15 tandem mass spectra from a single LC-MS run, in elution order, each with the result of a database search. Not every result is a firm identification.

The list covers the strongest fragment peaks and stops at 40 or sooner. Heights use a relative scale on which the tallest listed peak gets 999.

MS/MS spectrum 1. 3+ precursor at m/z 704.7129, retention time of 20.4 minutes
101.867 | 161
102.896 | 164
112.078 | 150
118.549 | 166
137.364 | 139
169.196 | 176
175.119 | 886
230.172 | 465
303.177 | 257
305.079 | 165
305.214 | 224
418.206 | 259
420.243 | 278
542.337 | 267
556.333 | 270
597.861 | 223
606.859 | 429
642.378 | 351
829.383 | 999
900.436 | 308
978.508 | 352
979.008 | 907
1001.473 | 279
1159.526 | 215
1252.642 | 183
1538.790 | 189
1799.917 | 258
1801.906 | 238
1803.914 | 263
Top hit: [TMTpro]-DK[TMTpro]TSATAPAGGEQDR
ID confidence: 0.99
Assignments: 175.119 y1; 305.214 cleaved tag; 418.206 y3; 420.243 b1; 556.333 b5^2; 606.859 b6^2; 642.378 b7^2; 829.383 y8; 1001.473 y10

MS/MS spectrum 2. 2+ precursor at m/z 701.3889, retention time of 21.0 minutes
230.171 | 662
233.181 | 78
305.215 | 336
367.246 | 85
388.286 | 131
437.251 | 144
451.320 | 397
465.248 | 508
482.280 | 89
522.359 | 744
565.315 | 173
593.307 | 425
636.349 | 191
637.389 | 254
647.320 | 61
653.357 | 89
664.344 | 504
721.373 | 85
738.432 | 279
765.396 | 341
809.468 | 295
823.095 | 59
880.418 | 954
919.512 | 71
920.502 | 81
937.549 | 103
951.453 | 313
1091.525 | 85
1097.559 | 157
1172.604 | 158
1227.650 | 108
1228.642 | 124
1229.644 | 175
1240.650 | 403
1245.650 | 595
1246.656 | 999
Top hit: [TMTpro]-C[Carbamidomethyl]QATDAK[TMTpro]
ID confidence: 0.99
Assignments: 305.215 cleaved tag; 437.251 a1; 451.320 y1; 465.248 b1; 522.359 y2; 565.315 a2; 593.307 b2; 636.349 a3; 637.389 y3; 647.320 b3-17; 664.344 b3; 738.432 y4; 765.396 b4; 809.468 y5; 880.418 b5; 919.512 y6-18; 920.502 y6-17; 951.453 b6

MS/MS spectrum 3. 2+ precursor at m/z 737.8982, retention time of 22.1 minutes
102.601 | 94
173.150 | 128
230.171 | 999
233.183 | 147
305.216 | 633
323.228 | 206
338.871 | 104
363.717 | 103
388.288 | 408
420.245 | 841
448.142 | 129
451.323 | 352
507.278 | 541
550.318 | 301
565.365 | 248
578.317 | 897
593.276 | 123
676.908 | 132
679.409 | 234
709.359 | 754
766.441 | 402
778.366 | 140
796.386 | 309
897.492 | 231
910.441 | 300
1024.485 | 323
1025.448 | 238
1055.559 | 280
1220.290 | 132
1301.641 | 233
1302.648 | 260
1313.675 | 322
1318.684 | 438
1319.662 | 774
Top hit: [TMTpro]-DSAMSNNK[TMTpro]
ID confidence: 0.99
Assignments: 305.216 cleaved tag; 420.245 b1; 451.323 y1; 507.278 b2; 550.318 a3; 565.365 y2; 578.317 b3; 679.409 y3; 709.359 b4; 766.441 y4; 778.366 b5-18; 796.386 b5; 897.492 y5; 910.441 b6; 1024.485 b7; 1055.559 y7

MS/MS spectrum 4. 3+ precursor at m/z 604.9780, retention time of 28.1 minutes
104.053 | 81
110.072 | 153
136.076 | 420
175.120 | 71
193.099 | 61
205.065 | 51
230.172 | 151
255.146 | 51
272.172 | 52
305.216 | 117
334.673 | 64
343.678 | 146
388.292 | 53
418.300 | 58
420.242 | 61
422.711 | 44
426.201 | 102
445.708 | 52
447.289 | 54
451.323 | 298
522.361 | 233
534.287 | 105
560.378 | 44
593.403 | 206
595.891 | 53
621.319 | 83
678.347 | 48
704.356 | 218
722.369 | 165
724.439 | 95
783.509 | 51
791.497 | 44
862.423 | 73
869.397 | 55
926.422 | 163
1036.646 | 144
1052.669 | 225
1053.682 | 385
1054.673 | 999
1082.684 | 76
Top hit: [TMTpro]-DNSTM[Oxidation]GYMAAK[TMTpro]
ID confidence: 0.99
Assignments: 104.053 Imm-M; 136.076 Imm-Y; 305.216 cleaved tag; 420.242 b1; 451.323 y1; 522.361 y2; 534.287 b2; 593.403 y3; 621.319 b3; 704.356 b4-18; 722.369 b4; 724.439 y4; 862.423 b6-64; 869.397 b5; 926.422 b6

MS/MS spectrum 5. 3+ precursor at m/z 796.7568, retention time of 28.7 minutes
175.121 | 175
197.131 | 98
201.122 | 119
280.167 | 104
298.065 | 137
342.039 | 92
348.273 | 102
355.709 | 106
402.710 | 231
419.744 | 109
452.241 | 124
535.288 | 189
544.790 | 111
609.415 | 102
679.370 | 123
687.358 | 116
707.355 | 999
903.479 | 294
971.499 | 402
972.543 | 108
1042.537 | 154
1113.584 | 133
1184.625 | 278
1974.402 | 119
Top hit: [TMTpro]-EDSAPVTTVAAAGQVQQQQR
ID confidence: 0.90
Assignments: 175.121 y1; 197.131 int(PV); 687.358 y5; 707.355 b4; 903.479 b6; 971.499 y8; 1042.537 y9; 1113.584 y10; 1184.625 y11

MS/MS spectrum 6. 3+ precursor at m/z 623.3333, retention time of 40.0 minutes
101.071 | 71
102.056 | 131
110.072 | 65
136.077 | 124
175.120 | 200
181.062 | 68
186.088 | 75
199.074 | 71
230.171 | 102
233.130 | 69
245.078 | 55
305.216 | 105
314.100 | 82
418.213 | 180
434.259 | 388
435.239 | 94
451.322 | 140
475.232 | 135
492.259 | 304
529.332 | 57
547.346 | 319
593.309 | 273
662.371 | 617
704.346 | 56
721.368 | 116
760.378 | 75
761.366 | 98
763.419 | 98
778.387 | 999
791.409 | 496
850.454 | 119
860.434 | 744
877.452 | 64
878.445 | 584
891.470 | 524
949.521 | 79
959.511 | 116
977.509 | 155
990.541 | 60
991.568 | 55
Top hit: [TMTpro]-ELDESVLGQTGPYR
ID confidence: 0.99
Assignments: 101.071 Imm-Q; 102.056 Imm-E; 136.077 Imm-Y; 175.120 y1; 186.088 int(GQ); 245.078 int(DE); 305.216 cleaved tag; 418.213 y3-17; 434.259 b1; 435.239 y3; 475.232 y4-17; 492.259 y4; 529.332 b2-18; 547.346 b2; 593.309 y5; 662.371 b3; 704.346 y6-17; 721.368 y6; 760.378 y7-18; 761.366 y7-17; 763.419 a4; 778.387 y7; 791.409 b4; 850.454 a5; 860.434 b5-18; 878.445 b5; 891.470 y8; 949.521 a6; 959.511 b6-18; 977.509 b6; 990.541 y9

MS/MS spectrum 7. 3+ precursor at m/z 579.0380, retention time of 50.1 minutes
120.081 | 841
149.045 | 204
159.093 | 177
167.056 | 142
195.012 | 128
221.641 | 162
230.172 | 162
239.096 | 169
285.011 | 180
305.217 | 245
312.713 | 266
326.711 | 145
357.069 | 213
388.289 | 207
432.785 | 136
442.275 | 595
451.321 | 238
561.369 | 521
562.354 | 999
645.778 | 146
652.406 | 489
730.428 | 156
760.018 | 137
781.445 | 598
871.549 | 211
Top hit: [TMTpro]-HPLLVQLQTLIR
ID confidence: 0.90
Assignments: 221.641 b1^2; 305.217 cleaved tag; 326.711 b3^2; 432.785 b5^2; 442.275 b1; 652.406 b3; 871.549 y7

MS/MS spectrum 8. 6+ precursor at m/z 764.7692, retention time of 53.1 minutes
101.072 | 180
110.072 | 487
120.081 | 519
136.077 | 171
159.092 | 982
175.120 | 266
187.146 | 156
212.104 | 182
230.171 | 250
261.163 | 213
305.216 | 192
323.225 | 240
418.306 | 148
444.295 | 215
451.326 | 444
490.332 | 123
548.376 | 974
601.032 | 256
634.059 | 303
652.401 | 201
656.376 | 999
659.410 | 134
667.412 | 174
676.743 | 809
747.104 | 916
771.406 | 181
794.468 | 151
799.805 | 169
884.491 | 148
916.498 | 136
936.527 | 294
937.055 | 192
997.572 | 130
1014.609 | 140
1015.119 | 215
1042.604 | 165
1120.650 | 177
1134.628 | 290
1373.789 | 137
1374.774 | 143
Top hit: [TMTpro]-K[TMTpro]IELFGRPHNVQPNWITLGNQLDGIHLLDPDVVAR
ID confidence: 0.90
Assignments: 101.072 Imm-Q; 110.072 Imm-H; 120.081 Imm-F; 159.092 Imm-W; 175.120 y1; 212.104 int(PN); 261.163 int(LF); 305.216 cleaved tag; 444.295 y4; 490.332 b3^2; 601.032 b10^3; 634.059 b11^3; 656.376 y6; 676.743 b12^3; 747.104 b14^3; 771.406 y7; 884.491 y8; 916.498 y17^2; 997.572 y9; 1014.609 b12^2; 1015.119 b12^2 M+1; 1134.628 y10

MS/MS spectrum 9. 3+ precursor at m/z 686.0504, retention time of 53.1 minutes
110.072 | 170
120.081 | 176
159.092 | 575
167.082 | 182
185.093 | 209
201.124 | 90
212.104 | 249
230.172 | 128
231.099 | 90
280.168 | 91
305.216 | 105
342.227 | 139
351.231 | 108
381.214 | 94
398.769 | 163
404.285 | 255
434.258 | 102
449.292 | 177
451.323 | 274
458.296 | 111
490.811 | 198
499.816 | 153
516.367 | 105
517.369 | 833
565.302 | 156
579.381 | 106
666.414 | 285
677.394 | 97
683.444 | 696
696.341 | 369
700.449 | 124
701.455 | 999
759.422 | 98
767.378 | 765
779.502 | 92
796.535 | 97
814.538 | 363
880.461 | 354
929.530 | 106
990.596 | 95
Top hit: [TMTpro]-EMMAIWPNLSQK[TMTpro]
ID confidence: 0.99
Assignments: 159.092 Imm-W; 305.216 cleaved tag; 434.258 b1; 451.323 y1; 565.302 b2; 579.381 y2; 666.414 y3; 696.341 b3; 767.378 b4; 779.502 y4; 880.461 b5; 990.596 y6

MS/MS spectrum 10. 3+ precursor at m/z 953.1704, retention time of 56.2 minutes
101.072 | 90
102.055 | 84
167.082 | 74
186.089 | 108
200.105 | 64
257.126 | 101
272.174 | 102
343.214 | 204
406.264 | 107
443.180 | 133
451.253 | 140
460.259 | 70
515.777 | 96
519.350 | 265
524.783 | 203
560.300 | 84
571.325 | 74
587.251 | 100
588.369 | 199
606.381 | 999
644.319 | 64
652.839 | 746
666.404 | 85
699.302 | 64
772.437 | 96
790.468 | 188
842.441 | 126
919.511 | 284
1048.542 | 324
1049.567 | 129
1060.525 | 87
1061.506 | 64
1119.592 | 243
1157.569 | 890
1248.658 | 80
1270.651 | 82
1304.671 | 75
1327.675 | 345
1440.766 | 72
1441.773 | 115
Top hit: [TMTpro]-TLSPSEEAQGLLGLPSMAAEVEAPR
ID confidence: 0.99
Assignments: 101.072 Imm-Q; 102.055 Imm-E; 186.089 int(QG); 200.105 int(AQ); 257.126 int(AQG); 272.174 y2; 343.214 y3; 406.264 b1; 443.180 int(PSEE); 519.350 b2; 571.325 y5; 587.251 int(PSMAAE); 588.369 b3-18; 606.381 b3; 790.468 b5; 842.441 y8; 919.511 b6; 1060.525 y10; 1119.592 b8; 1157.569 y11; 1270.651 y12; 1304.671 b10; 1327.675 y13; 1440.766 y14; 1441.773 y14 M+1

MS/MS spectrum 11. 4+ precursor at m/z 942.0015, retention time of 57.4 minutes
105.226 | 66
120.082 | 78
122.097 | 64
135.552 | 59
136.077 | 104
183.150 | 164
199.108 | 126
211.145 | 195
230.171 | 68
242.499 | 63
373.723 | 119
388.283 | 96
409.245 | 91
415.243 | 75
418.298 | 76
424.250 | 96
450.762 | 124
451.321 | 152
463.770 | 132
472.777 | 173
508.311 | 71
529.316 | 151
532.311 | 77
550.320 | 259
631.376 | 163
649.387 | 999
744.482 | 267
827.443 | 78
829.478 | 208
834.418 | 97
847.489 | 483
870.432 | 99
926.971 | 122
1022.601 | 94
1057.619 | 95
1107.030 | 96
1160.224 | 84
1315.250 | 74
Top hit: [TMTpro]-SGTVPTPLVVGLGAAC[Carbamidomethyl]ELAQQEMEYDHK[TMTpro]R
ID confidence: 0.90
Assignments: 136.077 Imm-Y; 183.150 int(PL-28); 199.108 int(PT); 211.145 int(PL); 409.245 int(PTPL); 532.311 b3-18; 550.320 b3; 631.376 b4-18; 649.387 b4; 744.482 y3; 829.478 b6-18; 834.418 y10^2; 847.489 b6; 870.432 y20^3; 1057.619 b8

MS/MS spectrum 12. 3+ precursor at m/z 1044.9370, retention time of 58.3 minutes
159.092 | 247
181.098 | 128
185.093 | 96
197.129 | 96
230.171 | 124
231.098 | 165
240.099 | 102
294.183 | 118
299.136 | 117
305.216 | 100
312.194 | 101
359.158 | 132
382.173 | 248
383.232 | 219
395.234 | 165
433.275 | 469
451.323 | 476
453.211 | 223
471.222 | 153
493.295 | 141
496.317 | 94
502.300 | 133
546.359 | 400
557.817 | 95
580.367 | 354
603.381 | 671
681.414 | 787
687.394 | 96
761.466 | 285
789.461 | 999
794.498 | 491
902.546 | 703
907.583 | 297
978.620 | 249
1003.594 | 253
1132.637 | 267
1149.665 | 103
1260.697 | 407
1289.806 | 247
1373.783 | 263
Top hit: [TMTpro]-QIGWLTEQLPSGGTAPTLALLTEK[TMTpro]
ID confidence: 0.99
Assignments: 159.092 Imm-W; 185.093 int(PS); 231.098 int(TE); 294.183 int(PTL-18); 299.136 int(PSGG); 305.216 cleaved tag; 312.194 int(PTL); 359.158 int(TEQ); 383.232 int(APTL); 433.275 b1; 451.323 y1; 471.222 int(PSGGTA); 496.317 int(PTLAL); 546.359 b2; 580.367 y2; 603.381 b3; 681.414 y3; 761.466 a4; 789.461 b4; 794.498 y4; 902.546 b5; 907.583 y5; 978.620 y6; 1003.594 b6; 1132.637 b7; 1260.697 b8; 1289.806 y9; 1373.783 b9

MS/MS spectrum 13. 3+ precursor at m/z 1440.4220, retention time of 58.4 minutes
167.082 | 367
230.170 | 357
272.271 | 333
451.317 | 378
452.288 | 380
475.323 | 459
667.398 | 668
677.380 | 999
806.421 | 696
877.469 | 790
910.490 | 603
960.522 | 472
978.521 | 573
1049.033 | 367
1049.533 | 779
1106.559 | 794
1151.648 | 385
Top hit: [TMTpro]-GLSDEATAGPSVAGTEFSNIPGLLAIEHELQQDSEK[TMTpro]
ID confidence: 0.90
Assignments: 451.317 y1; 452.288 int(PGLLA); 475.323 b2; 667.398 y3; 677.380 b4; 806.421 b5; 877.469 b6; 910.490 y5; 978.521 b7; 1049.533 b8; 1106.559 b9

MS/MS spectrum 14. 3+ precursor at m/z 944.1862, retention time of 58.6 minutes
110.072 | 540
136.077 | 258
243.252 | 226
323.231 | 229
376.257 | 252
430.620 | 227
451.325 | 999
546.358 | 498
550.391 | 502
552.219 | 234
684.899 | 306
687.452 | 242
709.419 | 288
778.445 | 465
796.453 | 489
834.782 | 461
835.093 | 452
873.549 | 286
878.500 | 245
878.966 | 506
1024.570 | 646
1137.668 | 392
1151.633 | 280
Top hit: [TMTpro]-AGIYSVELINDSLYDWHVK[TMTpro]
ID confidence: 0.99
Assignments: 110.072 Imm-H; 136.077 Imm-Y; 376.257 b1; 451.325 y1; 546.358 b3; 550.391 y2; 687.452 y3; 709.419 b4; 778.445 b5-18; 796.453 b5; 873.549 y4; 1024.570 b7; 1137.668 b8; 1151.633 y6

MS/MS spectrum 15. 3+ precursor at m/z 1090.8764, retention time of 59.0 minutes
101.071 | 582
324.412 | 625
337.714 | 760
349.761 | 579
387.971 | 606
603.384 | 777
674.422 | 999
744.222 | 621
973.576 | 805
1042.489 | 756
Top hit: [TMTpro]-VQAALDAALQDEDEIQVDASSFESTASR
ID confidence: 0.60
Assignments: 101.071 Imm-Q; 603.384 b3; 674.422 b4; 973.576 b7; 1042.489 y10

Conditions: This sample is of Mus musculus origin. Experimental condition: material: medial prefrontal cortex. The proteins underwent trypsin digestion. Mass spectrometer: Orbitrap Fusion Lumos.